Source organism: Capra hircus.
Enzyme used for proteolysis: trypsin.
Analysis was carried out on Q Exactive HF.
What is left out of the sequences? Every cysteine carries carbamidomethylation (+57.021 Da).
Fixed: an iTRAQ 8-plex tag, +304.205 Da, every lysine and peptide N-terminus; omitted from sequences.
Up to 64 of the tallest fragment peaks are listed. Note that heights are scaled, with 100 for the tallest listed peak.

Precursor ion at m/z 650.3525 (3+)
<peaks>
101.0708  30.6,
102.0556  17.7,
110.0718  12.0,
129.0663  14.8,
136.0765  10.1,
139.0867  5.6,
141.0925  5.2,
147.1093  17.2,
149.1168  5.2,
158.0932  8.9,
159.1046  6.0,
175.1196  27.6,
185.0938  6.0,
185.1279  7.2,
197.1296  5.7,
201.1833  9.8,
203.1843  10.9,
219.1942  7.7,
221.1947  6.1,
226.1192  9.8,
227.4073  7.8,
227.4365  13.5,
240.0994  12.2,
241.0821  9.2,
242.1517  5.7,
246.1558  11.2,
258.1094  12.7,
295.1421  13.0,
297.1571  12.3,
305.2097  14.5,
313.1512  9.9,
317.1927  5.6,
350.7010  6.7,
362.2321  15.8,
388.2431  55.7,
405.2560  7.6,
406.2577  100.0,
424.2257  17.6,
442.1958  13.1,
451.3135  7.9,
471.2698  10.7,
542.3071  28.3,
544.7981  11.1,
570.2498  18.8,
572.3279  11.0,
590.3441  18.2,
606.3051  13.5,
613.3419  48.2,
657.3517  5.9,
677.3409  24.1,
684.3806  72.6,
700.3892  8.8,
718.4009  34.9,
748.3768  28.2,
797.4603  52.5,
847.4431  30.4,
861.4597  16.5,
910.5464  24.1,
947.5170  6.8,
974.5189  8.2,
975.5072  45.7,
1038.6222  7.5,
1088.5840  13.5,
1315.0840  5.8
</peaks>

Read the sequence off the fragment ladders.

A neutral mass of 1948.036 Da follows from the precursor at m/z 650.3525 with charge 3+.

y ladder, read from the C-terminal end, beginning with water plus a proton (19.018):
y1 175.1196: +156.1018 = R
y2 246.1558: +71.0362 = A
y3 317.1927: +71.0369 = A
y? 606.3051: +289.1124 = an open gap
y? 677.3409: +71.0358 = A
y? 748.3768: +71.0359 = A
y? 861.4597: +113.0829 = L/I
MH+ exceeds the last y ion by 1087.58, corresponding to an open gap

b series, reading in from the N-terminus, initial value a proton (1.007):
b1 406.2577: +405.2504 = T with the terminal +304.21
b3 590.3441: +184.0864 = perhaps P + S (order unknown)
b4 718.4009: +128.0568 = Q
b5 847.4431: +129.0422 = E
b6 975.5072: +128.0641 = Q
b7 1088.5840: +113.0768 = L/I

From these steps alone: T(184.0864 Da)QEQLLAA(289.1124 Da)AAR. I and L are not distinguished.

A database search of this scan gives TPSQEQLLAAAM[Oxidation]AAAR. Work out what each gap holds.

184.0864 = PS (calculated 184.085)
289.1124 = AM[Oxidation]A (calculated 289.110)
The whole peptide comes to 1948.035 Da, against 1948.036 measured.

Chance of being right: 99%
Fragment assignments:
mz,ion
175.1196,y1 +R
246.1558,y2 +A
317.1927,y3 +A
606.3051,y6 +AM[Oxidation]A
677.3409,y7 +A
748.3768,y8 +A
861.4597,y9 +L
406.2577,b1 +T
590.3441,b3 +PS
718.4009,b4 +Q
847.4431,b5 +E
975.5072,b6 +Q
1088.5840,b7 +L
158.0932,y1-NH3
471.2698,y5-CH4SO
542.3071,y6-CH4SO
295.1421,y6-NH3^2
613.3419,y7-CH4SO
684.3806,y8-CH4SO
797.4603,y9-CH4SO
910.5464,y10-CH4SO
572.3279,b3-H2O
700.3892,b4-H2O
313.1512,internal PSQ
442.1958,internal PSQE
570.2498,internal PSQEQ
101.0708,imm. Q
102.0556,imm. E
305.2097,tag ion